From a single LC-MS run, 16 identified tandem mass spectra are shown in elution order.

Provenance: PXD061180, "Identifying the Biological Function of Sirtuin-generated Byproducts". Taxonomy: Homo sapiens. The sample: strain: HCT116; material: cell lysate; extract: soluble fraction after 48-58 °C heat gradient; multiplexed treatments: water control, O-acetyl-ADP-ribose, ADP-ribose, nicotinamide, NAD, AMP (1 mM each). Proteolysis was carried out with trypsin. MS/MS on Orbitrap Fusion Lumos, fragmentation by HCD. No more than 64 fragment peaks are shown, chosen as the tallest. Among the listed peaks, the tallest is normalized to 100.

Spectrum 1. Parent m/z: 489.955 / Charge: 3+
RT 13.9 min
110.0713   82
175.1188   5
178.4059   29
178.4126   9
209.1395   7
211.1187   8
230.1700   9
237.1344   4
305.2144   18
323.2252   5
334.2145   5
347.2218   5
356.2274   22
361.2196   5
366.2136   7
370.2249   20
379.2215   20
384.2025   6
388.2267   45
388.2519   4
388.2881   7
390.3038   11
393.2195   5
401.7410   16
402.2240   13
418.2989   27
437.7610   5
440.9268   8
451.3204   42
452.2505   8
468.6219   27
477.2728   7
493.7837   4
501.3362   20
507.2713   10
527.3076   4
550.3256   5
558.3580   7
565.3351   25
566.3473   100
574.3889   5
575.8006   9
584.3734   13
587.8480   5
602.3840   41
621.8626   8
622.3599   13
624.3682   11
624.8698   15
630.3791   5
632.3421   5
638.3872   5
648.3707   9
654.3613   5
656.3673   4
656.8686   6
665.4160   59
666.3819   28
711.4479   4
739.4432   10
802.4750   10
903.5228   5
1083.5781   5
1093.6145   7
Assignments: y1 451.32; y2 566.35; y3 665.42; y4 802.48; y4^2 401.74; y5 903.52; b1 418.30; b2 565.34; b3 666.38; b4^2 402.22; b2-CH4SO 501.34; b3-CH4SO 602.38; b3-H2O 648.37; b4-CH4SO 739.44; b4-H2O^2 393.22; a1 390.30; a3 638.39; p-CH4SO^3 468.62; int HV-CO 209.14; int HV 237.13; imm. H 110.07; cleaved tag 305.21
Candidate: [+304.2071]-LM[+15.9949]THVDK[+304.2071]
Probability correct: 0.99
Alternatives: none found
Calculated monoisotopic mass: 1466.8412 Da | Matched intensity: 59% | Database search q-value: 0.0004 | Precursor neutral mass: 1466.843 Da

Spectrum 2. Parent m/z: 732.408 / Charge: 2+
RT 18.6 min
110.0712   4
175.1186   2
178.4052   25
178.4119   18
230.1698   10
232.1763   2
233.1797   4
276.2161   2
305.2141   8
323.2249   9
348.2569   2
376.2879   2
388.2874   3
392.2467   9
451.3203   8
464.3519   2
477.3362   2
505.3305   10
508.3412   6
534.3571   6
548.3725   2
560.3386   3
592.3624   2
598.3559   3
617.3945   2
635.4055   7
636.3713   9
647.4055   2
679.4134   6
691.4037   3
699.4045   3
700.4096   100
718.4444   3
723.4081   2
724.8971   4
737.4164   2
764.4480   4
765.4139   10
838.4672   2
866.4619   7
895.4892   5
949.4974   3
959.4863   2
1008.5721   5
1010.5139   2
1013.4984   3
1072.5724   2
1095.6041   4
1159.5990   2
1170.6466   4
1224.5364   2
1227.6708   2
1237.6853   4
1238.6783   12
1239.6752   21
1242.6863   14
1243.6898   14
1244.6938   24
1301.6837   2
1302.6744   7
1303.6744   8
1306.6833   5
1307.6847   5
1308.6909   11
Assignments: y1 451.32; y2 598.36; y3 699.40; y5 959.49; y6 1072.57; b1 392.25; b2 505.33; b3 636.37; b4 765.41; b5 866.46; b6 1013.50; y2-CH4SO 534.36; y3-CH4SO 635.41; y4-CH4SO 764.45; y5-CH4SO 895.49; y6-CH4SO 1008.57; b6-CH4SO 949.50; a2 477.34; a4 737.42; a5 838.47; p-CH4SO^2 700.41; p-H2O^2 723.41; cleaved tag 305.21
Candidate: [+304.2071]-SLMETM[+15.9949]K[+304.2071]
Probability correct: 0.90
Alternatives: none found
Calculated monoisotopic mass: 1462.8021 Da | Matched intensity: 45% | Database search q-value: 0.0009 | Precursor neutral mass: 1462.801 Da

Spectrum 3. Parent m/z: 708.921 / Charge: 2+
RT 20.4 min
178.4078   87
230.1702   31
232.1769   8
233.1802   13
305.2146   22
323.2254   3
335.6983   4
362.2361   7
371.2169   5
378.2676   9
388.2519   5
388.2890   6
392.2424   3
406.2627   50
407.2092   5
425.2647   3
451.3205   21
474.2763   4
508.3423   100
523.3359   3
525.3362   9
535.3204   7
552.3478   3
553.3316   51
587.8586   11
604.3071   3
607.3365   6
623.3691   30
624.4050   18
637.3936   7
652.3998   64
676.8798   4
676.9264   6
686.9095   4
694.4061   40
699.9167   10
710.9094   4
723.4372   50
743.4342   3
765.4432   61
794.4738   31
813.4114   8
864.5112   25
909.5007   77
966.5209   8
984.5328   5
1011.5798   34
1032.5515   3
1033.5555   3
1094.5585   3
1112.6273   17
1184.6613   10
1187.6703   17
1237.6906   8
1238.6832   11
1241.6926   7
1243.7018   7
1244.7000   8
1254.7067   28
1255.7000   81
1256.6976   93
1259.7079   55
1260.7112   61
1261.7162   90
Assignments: y1 451.32; y2 508.34; y3 623.37; y4 694.41; y5 765.44; y6 864.51; y7 1011.58; b1 406.26; b2 553.33; b3 652.40; b4 723.44; b5 794.47; b6 909.50; b7 966.52; b2-H2O 535.32; a1 378.27; a2 525.34; a3 624.41; p-H2O^2 699.92; cleaved tag 305.21
Candidate: [+304.2071]-TFVAADGK[+304.2071]
Probability correct: 0.99
Alternatives: none found
Calculated monoisotopic mass: 1415.8270 Da | Matched intensity: 49% | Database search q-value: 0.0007 | Precursor neutral mass: 1415.827 Da

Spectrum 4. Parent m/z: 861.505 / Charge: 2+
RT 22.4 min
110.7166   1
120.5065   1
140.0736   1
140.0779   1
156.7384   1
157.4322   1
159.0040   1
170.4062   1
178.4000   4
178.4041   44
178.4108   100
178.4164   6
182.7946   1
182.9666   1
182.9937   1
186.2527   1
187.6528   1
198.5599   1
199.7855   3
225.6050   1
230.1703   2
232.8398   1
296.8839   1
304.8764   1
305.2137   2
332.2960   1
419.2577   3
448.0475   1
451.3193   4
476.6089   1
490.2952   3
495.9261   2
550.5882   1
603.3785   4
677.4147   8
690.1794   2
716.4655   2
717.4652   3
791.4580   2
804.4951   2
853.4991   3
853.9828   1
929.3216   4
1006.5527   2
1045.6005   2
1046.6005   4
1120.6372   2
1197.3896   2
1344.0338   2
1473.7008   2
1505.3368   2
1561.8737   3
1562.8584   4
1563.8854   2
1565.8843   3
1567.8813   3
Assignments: y1 451.32; y3 677.41; y4 791.46; y6 1006.55; b1 419.26; b2 490.30; b3 603.38; b4 716.47; b7 1045.60; cleaved tag 305.21
Candidate: [+304.2071]-NALLSQNPEK[+304.2071]
Probability correct: 0.90
Alternatives: none found
Calculated monoisotopic mass: 1720.9969 Da | Matched intensity: 12% | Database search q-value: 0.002 | Precursor neutral mass: 1720.995 Da

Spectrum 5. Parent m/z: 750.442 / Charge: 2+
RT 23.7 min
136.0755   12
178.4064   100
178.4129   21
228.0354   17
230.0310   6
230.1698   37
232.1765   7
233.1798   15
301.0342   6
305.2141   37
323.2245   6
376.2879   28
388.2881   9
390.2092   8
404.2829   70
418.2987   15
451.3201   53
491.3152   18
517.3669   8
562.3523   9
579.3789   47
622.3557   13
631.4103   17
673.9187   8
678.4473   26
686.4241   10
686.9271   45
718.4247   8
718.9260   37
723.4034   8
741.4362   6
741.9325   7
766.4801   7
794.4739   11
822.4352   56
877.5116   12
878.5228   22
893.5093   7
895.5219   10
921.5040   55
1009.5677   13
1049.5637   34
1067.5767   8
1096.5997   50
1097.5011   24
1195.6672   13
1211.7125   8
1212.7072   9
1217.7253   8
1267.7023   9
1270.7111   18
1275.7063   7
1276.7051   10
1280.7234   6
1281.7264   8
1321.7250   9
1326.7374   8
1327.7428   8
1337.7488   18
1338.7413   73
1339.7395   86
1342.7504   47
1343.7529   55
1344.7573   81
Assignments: y1 451.32; y2 579.38; y3 678.45; y5 878.52; y6 1009.57; y7 1096.60; b1 404.28; b2 491.32; b3 622.36; b5 822.44; b6 921.50; b7 1049.56; y2-NH3 562.35; a1 376.29; a6 893.51; p-H2O^2 741.44; p-NH3^2 741.93; cleaved tag 305.21
Candidate: [+304.2071]-VSMEAVQK[+304.2071]
Probability correct: 0.99
Alternatives: none found
Calculated monoisotopic mass: 1498.8674 Da | Matched intensity: 37% | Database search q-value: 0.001 | Precursor neutral mass: 1498.869 Da

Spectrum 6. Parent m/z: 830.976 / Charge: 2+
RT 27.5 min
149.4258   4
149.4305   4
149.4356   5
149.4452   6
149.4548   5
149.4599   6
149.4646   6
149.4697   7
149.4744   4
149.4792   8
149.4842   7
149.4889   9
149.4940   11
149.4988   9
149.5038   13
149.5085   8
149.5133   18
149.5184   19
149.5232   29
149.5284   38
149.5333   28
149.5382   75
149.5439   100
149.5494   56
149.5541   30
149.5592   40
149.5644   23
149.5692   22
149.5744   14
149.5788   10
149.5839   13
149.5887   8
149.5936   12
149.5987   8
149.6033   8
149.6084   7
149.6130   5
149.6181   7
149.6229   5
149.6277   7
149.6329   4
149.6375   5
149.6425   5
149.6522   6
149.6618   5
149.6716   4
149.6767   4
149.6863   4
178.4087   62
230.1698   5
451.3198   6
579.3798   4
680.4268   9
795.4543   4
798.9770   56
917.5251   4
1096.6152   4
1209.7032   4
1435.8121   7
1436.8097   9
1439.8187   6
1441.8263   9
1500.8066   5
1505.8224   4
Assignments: y1 451.32; y2 579.38; y3 680.43; y4 795.45; y7 1096.62; y8 1209.70; b6-CH4SO 917.53; p-CH4SO^2 798.98
Candidate: [+304.2071]-M[+15.9949]ISLTDTQK[+304.2071]
Probability correct: 0.90
Alternatives: none found
Calculated monoisotopic mass: 1659.9363 Da | Matched intensity: 10% | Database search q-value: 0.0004 | Precursor neutral mass: 1659.937 Da

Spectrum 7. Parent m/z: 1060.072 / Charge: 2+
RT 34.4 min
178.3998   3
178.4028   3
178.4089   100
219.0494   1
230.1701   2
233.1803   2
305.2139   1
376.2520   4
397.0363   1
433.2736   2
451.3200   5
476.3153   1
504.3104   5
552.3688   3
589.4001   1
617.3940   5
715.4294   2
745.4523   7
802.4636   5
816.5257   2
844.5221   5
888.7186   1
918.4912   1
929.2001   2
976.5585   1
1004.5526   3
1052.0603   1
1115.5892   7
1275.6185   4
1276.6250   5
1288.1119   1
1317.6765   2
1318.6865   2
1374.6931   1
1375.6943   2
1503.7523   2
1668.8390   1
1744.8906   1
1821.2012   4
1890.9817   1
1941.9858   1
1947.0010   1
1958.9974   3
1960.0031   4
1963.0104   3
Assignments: y1 451.32; y2 552.37; y3 715.43; y4 802.46; y7 1115.59; y8 1275.62; y9 1374.69; b1 376.25; b2 433.27; b3 504.31; b4 617.39; b5 745.45; b6 844.52; b7 1004.55; b10 1317.68; a3 476.32; a4 589.40; a6 816.53; a7 976.56; cleaved tag 305.21; y8+i 1276.63; b10+i 1318.69; y9+i 1375.69
Candidate: [+304.2071]-AGALQVC[+57.0215]PTDSYTK[+304.2071]
Probability correct: 0.99
Alternatives: none found
Calculated monoisotopic mass: 2118.1276 Da | Matched intensity: 34% | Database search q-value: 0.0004 | Precursor neutral mass: 2118.129 Da

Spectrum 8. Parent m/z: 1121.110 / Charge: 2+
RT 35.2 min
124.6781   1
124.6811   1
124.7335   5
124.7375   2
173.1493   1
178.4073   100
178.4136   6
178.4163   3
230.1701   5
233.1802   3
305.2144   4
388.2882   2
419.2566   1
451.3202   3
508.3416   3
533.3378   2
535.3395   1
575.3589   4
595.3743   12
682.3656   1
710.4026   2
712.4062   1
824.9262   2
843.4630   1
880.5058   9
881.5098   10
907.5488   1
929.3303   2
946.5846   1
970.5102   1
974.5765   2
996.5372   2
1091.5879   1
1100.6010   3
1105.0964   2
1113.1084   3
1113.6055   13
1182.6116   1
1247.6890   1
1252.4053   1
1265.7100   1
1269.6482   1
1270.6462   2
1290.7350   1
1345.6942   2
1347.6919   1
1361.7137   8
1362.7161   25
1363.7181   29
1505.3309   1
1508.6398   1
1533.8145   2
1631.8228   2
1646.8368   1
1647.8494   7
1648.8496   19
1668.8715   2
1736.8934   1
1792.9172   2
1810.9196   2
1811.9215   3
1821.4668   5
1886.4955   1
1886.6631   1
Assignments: y1 451.32; y2 508.34; y3 595.37; y4 710.40; y6 880.51; b1 419.26; b2 575.36; b9 1361.71; b12 1646.84; y10-H2O 1363.72; y10-H2O^2 682.37; y13-H2O 1648.85; y13-H2O^2 824.93; b5-NH3 843.46; cleaved tag 305.21
Candidate: [+304.2071]-NRPTSISWDGLDSGK[+304.2071]
Probability correct: 0.99
Alternatives: none found
Calculated monoisotopic mass: 2240.2046 Da | Matched intensity: 29% | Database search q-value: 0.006 | Precursor neutral mass: 2240.205 Da

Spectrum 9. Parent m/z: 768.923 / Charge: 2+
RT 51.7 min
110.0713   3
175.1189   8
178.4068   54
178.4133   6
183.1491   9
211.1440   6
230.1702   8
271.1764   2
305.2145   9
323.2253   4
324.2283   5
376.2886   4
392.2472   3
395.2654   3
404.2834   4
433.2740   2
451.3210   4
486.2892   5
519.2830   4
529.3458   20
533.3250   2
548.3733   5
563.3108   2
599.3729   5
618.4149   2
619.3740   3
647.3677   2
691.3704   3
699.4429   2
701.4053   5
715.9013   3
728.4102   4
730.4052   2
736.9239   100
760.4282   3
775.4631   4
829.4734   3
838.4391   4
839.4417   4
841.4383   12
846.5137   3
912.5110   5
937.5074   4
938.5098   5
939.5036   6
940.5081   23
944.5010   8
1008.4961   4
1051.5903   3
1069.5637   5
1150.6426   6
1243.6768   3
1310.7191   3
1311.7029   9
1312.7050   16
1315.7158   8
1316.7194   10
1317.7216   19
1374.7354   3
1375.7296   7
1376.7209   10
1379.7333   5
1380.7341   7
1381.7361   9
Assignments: y1 175.12; y4 529.35; b1 404.28; b2 533.33; b3 647.37; b6 1008.50; y2-NH3 271.18; y9-CH4SO 1069.56; b4-CH4SO 730.41; b5-CH4SO 829.47; b6-CH4SO 944.50; a1 376.29; a3 619.37; p-CH4SO^2 736.92; cleaved tag 305.21
Candidate: [+304.2071]-VENM[+15.9949]VDQLLR
Probability correct: 0.90
Alternatives: none found
Calculated monoisotopic mass: 1535.8302 Da | Matched intensity: 35% | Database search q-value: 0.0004 | Precursor neutral mass: 1535.831 Da

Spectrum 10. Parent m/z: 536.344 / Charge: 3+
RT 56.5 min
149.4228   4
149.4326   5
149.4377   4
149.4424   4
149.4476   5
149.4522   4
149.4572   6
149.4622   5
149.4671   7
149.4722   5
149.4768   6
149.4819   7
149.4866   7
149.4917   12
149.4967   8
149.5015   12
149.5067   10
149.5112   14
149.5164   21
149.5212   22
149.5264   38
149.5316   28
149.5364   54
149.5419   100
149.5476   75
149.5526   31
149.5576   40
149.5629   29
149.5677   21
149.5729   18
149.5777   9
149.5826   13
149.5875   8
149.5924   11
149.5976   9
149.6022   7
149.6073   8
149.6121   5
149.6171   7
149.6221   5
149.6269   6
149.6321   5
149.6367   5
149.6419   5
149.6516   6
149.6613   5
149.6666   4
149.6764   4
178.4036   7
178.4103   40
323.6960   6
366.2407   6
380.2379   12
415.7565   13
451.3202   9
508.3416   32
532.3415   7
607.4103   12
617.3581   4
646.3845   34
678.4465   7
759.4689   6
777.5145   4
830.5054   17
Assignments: y1 451.32; y2 508.34; y3 607.41; y4 678.45; y5 777.51; b2 532.34; b3 646.38; b4 759.47; b5 830.51
Candidate: [+304.2071]-INNIAVAVGK[+304.2071]
Probability correct: 0.90
Alternatives: none found
Calculated monoisotopic mass: 1606.0063 Da | Matched intensity: 14% | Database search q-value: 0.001 | Precursor neutral mass: 1606.010 Da

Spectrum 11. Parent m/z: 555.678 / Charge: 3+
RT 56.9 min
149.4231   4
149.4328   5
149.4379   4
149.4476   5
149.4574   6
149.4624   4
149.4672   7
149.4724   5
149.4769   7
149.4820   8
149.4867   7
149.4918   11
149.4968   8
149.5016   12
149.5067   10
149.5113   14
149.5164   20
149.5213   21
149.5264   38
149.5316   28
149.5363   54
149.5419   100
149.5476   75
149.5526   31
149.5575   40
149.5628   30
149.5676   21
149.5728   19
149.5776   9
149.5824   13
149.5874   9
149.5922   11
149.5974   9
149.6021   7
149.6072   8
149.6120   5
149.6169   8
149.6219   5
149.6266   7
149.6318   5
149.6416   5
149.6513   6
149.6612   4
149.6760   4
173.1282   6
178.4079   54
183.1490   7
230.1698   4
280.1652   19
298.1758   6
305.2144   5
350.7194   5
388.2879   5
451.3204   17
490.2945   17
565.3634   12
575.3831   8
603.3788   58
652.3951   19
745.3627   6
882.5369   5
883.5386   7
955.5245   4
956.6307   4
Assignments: y1 451.32; y2 565.36; y3 652.40; b3 490.29; b4 603.38; b7-H2O 882.54; a4 575.38; cleaved tag 305.21
Candidate: [+304.2071]-GAGLPLSLSNK[+304.2071]
Probability correct: 0.90
Alternatives: none found
Calculated monoisotopic mass: 1664.0118 Da | Matched intensity: 14% | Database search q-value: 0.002 | Precursor neutral mass: 1664.012 Da

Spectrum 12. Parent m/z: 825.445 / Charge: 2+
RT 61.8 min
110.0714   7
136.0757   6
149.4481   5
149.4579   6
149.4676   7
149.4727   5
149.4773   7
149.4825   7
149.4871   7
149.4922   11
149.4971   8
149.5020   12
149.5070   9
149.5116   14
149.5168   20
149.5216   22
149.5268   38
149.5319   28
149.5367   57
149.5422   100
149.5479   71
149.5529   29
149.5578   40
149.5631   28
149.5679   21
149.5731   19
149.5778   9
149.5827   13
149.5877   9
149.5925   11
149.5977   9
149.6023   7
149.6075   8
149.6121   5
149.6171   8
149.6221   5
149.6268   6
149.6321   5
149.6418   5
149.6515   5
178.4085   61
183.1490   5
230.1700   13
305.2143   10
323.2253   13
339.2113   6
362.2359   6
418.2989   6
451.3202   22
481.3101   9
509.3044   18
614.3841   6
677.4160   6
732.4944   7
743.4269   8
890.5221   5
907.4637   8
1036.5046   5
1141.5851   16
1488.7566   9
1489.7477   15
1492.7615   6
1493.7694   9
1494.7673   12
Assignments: y1 451.32; y2 614.38; y3 743.43; y6 1141.59; b1 362.24; b2 509.30; b5 907.46; b6 1036.50; a2 481.31; imm. Y 136.08; cleaved tag 305.21
Candidate: [+304.2071]-GFPWDEYK[+304.2071]
Probability correct: 0.90
Alternatives: none found
Calculated monoisotopic mass: 1648.8746 Da | Matched intensity: 12% | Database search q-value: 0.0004 | Precursor neutral mass: 1648.875 Da

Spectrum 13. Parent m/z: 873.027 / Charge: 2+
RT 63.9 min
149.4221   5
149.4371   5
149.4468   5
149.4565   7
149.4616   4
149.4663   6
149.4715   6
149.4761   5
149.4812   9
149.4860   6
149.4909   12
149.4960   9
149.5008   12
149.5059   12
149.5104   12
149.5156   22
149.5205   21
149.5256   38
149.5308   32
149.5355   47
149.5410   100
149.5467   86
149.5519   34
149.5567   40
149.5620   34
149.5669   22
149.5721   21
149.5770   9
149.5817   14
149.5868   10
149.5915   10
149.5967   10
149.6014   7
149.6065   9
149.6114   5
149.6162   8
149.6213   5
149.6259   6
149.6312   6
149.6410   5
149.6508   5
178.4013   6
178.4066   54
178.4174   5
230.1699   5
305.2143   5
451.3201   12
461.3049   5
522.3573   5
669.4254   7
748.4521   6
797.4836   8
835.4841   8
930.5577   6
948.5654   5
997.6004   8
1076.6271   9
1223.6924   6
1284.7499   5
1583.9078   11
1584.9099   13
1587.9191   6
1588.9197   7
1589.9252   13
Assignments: y1 451.32; y2 522.36; y3 669.43; y4 797.48; y6 997.60; y9 1284.75; b2 461.30; b5 748.45; b6 835.48; b7 948.57; b8 1076.63; b9 1223.69; b7-H2O 930.56; cleaved tag 305.21
Candidate: [+304.2071]-GVSSLSIQFAK[+304.2071]
Probability correct: 0.90
Alternatives: none found
Calculated monoisotopic mass: 1744.0380 Da | Matched intensity: 10% | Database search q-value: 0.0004 | Precursor neutral mass: 1744.039 Da

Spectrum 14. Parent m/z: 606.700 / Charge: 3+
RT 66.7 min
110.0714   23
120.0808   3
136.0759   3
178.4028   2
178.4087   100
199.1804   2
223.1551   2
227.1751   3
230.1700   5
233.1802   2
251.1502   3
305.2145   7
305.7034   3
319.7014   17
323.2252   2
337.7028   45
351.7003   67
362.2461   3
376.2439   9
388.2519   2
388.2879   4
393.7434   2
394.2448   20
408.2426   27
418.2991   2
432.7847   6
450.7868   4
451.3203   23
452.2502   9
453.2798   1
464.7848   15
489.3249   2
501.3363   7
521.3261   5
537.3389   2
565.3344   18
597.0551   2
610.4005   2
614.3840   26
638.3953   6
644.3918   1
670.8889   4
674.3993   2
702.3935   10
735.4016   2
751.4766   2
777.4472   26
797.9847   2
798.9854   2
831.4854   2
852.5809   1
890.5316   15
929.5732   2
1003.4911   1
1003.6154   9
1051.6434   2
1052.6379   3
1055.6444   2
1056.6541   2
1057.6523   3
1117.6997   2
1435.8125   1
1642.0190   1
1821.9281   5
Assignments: y1 451.32; y2 614.38; y3 777.45; y4 890.53; y5 1003.62; b1 452.25; b2 565.33; b3 702.39; b3^2 351.70; b4^2 408.24; b5^2 464.78; b6^2 521.33; b2-CH4SO 501.34; b3-CH4SO 638.40; b4-CH4SO 751.48; a2 537.34; a3 674.40; int IL-CO 199.18; int IH-CO 223.16; int IL 227.18; int IH 251.15; imm. H 110.07; imm. Y 136.08; cleaved tag 305.21
Candidate: [+304.2071]-M[+15.9949]IHILLYYK[+304.2071]
Probability correct: 0.99
Alternatives: none found
Calculated monoisotopic mass: 1817.0770 Da | Matched intensity: 53% | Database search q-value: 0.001 | Precursor neutral mass: 1817.078 Da

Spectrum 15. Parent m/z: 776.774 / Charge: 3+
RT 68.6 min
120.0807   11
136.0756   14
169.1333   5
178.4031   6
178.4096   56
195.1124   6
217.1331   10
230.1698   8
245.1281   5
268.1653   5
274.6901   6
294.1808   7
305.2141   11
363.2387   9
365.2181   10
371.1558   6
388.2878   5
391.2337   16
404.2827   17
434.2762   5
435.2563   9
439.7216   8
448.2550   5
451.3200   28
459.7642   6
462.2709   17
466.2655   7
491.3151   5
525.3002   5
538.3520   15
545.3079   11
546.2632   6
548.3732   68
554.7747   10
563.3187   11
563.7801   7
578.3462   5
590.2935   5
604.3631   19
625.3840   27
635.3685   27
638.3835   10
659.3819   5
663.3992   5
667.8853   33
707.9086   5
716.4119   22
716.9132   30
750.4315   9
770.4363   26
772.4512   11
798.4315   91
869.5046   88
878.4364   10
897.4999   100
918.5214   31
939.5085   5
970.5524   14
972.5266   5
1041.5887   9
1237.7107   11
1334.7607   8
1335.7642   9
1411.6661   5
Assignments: y1 451.32; y2 538.35; y3 625.38; y4 772.45; y5 869.50; y5^2 435.26; y6 970.55; y7 1041.59; y9 1237.71; y10 1334.76; y10^2 667.89; y11^2 716.41; b1 404.28; b2 491.32; b3 578.35; b4 635.37; b5 798.43; b6 897.50; a5 770.44; int PP 195.11; int PF-CO 217.13; int PF 245.13; int PVA 268.17; int VPP 294.18; int PPVA 365.22; int VPPP 391.23; int PPPVA 462.27; int PPVAT 466.27; int PPPVAT 563.32; imm. F 120.08; imm. Y 136.08; cleaved tag 305.21; y11^2+i 716.91; y10+i 1335.76
Candidate: [+304.2071]-VSSGYVPPPVATPFSSK[+304.2071]
Probability correct: 0.99
Alternatives: none found
Calculated monoisotopic mass: 2327.3022 Da | Matched intensity: 67% | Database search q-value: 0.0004 | Precursor neutral mass: 2327.300 Da

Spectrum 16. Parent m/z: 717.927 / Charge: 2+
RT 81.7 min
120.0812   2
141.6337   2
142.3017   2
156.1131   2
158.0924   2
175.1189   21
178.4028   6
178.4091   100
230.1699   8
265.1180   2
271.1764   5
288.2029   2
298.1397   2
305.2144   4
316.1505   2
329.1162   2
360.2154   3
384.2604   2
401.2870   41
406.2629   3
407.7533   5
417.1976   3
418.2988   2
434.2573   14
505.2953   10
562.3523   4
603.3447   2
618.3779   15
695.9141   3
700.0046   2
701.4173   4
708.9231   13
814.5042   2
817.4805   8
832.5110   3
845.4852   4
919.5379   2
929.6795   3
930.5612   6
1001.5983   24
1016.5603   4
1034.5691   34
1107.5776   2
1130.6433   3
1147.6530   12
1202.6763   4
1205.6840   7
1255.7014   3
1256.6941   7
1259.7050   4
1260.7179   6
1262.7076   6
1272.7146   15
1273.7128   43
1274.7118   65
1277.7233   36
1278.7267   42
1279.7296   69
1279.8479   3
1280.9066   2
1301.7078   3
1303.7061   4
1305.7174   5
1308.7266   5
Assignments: y1 175.12; y2 288.20; y3 401.29; y5 603.34; y7 817.48; y8 930.56; y9 1001.60; b1 434.26; b2 505.30; b3 618.38; b5 832.51; b6 919.54; b7 1034.57; b8 1147.65; y1-NH3 158.09; y2-NH3 271.18; y3-NH3 384.26; b4-H2O 701.42; b5-H2O 814.50; b7-H2O 1016.56; a1 406.26; p-H2O^2 708.92; int LSD-H2O 298.14; int LSD 316.15; int TLSD 417.20; cleaved tag 305.21
Candidate: [+304.2071]-EAITLSDLLR
Probability correct: 0.99
Alternatives: none found
Calculated monoisotopic mass: 1433.8414 Da | Matched intensity: 33% | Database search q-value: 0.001 | Precursor neutral mass: 1433.839 Da